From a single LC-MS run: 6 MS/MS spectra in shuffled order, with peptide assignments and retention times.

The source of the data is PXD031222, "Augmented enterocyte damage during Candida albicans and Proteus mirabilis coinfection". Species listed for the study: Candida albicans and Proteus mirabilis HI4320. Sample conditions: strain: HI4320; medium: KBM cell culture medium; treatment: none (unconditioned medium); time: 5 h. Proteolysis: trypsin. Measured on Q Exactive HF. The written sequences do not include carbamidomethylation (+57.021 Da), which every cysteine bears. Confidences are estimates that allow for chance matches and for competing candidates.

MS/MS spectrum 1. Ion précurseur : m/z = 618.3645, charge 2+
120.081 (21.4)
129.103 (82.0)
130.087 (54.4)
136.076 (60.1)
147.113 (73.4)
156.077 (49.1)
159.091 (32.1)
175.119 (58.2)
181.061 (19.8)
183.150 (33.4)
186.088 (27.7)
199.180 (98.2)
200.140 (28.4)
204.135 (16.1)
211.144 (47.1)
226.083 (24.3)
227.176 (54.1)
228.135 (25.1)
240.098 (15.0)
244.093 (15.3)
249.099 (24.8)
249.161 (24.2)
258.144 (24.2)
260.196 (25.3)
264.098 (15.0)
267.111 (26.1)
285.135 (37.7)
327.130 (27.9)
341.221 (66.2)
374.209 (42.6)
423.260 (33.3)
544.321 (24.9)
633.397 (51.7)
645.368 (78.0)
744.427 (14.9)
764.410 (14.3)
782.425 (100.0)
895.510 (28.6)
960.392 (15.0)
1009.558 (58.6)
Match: IINLHTQLQR, 0.99
Annotation:
mz,ion
175.119,y1 +R
544.321,y4 +QLQ
645.368,y5 +T
782.425,y6 +H
895.510,y7 +L
1009.558,y8 +N
227.176,b2 +II
341.221,b3 +N
764.410,y6-H2O
199.180,a2
tR = 40.0 min

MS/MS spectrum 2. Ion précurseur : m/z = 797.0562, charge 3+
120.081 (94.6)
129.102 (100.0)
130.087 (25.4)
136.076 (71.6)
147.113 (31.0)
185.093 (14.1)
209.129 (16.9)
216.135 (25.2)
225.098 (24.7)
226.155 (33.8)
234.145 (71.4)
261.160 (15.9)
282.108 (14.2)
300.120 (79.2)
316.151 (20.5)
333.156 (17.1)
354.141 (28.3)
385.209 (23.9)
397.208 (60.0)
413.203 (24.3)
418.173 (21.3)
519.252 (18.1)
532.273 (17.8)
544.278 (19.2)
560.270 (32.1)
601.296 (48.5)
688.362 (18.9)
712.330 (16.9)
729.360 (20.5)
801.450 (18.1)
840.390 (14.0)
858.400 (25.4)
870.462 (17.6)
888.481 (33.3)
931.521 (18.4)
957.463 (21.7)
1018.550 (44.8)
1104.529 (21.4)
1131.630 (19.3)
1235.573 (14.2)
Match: KPSDIFISHEMFVEQGFYSK, 0.99
Annotation:
mz,ion
147.113,y1 +K
234.145,y2 +S
397.208,y3 +Y
544.278,y4 +F
601.296,y5 +G
729.360,y6 +Q
858.400,y7 +E
957.463,y8 +V
1104.529,y9 +F
1235.573,y10 +M
226.155,b2 +KP
688.362,b6
801.450,b7 +I
888.481,b8 +S
129.102,y1-H2O
130.087,y1-NH3
216.135,y2-H2O
712.330,y6-NH3
840.390,y7-H2O
209.129,b2-NH3
870.462,b8-H2O
185.093,internal-PS
225.098,internal-SH
261.160,internal-IF
282.108,internal-PSD-H2O
300.120,internal-PSD
316.151,internal-SDI
333.156,internal-QGF
354.141,internal-SHE
413.203,internal-PSDI
560.270,internal-PSDIF
120.081,imm(F)
136.076,imm(Y)
Looks chimeric with: AGGNYLSSLLVGSEAR, 2+, precursor 797.41. Ions: y5 519.252, y9 931.521, y10 1018.550, y11 1131.630
tR = 125.5 min

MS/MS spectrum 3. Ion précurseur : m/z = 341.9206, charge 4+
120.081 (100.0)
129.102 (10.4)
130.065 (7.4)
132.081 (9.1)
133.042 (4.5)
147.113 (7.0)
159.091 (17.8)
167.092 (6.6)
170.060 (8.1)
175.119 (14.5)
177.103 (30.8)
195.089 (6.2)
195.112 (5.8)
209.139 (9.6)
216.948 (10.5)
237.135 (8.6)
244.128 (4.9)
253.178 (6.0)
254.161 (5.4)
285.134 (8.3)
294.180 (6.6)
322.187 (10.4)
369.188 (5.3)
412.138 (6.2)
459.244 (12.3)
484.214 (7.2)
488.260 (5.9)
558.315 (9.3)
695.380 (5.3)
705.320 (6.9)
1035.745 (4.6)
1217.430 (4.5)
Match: RPDDWHVHFR, 0.99
Annotation:
mz,ion
175.119,y1 +R
322.187,y2 +F
459.244,y3 +H
558.315,y4 +V
695.380,y5 +H
254.161,b2 +RP
369.188,b3 +D
484.214,b4 +D
237.135,b2-NH3
285.134,internal-HF
120.081,imm(F)
159.091,imm(W)
tR = 34.0 min

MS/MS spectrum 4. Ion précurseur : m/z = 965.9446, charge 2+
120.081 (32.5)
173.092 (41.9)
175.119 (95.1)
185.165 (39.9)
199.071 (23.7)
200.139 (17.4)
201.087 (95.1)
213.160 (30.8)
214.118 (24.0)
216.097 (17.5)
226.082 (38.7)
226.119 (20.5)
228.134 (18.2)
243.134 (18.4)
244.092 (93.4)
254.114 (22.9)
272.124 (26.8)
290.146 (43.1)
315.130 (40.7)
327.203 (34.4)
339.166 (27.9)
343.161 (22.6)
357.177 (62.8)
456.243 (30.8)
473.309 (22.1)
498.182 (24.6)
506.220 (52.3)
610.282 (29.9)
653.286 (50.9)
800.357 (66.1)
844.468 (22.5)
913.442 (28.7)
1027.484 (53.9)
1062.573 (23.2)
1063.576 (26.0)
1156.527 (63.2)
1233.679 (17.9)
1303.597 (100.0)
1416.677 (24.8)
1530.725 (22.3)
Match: EAAENLFENLFFSEDR, 0.99
Annotation:
mz,ion
175.119,y1 +R
290.146,y2 +D
506.220,y4 +SE
653.286,y5 +F
800.357,y6 +F
913.442,y7 +L
1027.484,y8 +N
1156.527,y9 +E
1303.597,y10 +F
1416.677,y11 +L
1530.725,y12 +N
201.087,b2 +EA
272.124,b3 +A
254.114,b3-H2O
498.182,b5-NH3
610.282,b6-H2O
173.092,a2
200.139,internal-NL-CO
216.097,internal-EN-CO
226.082,internal-EN-H2O
228.134,internal-NL
244.092,internal-EN
315.130,internal-AEN
339.166,internal-ENL-H2O
357.177,internal-ENL
120.081,imm(F)
Looks chimeric with: IVNELEGIFAGAGWNVIK, 2+, precursor 965.53. Ions: b2 213.160, b3 327.203, b4 456.243, y4 473.309, y8 844.468, y10 1062.573
tR = 165.9 min

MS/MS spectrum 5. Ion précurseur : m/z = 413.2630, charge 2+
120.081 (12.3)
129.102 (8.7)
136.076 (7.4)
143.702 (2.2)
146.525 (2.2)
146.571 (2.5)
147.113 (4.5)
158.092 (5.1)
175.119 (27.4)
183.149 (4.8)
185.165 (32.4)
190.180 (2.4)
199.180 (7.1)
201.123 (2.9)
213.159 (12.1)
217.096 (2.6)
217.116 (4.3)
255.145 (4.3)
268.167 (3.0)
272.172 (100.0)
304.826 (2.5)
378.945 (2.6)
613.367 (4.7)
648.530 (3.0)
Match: VIIIDPR, 0.90
Annotation:
mz,ion
175.119,y1 +R
272.172,y2 +P
613.367,y5 +IID
213.159,b2 +VI
158.092,y1-NH3
255.145,y2-NH3
185.165,a2
tR = 50.8 min

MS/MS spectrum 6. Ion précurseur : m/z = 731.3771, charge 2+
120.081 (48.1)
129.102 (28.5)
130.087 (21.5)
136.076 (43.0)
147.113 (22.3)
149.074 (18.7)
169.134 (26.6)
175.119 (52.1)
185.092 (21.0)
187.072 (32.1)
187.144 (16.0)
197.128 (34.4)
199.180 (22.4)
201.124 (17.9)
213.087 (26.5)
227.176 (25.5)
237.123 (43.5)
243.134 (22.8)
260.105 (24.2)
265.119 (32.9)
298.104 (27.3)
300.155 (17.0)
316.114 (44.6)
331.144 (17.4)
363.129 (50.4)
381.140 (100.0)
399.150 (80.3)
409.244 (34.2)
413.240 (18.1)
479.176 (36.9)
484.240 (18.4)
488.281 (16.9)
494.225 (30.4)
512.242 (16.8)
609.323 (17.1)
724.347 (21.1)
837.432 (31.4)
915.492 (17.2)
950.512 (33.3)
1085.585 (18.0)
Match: [-17.0265]-QGETILIDAEYVK, 0.99
Annotation:
mz,ion
147.113,y1 +K
409.244,y3 +YV
609.323,y5 +AE
724.347,y6 +D
837.432,y7 +I
950.512,y8 +L
298.104,b3 +[-17.0265]-QGE
399.150,b4 +T
512.242,b5 +I
129.102,y1-H2O
130.087,y1-NH3
381.140,b4-H2O
494.225,b5-H2O
484.240,a5
300.155,internal-IDA
316.114,internal-DAE
413.240,internal-LIDA
479.176,internal-DAEY
136.076,imm(Y)
tR = 144.6 min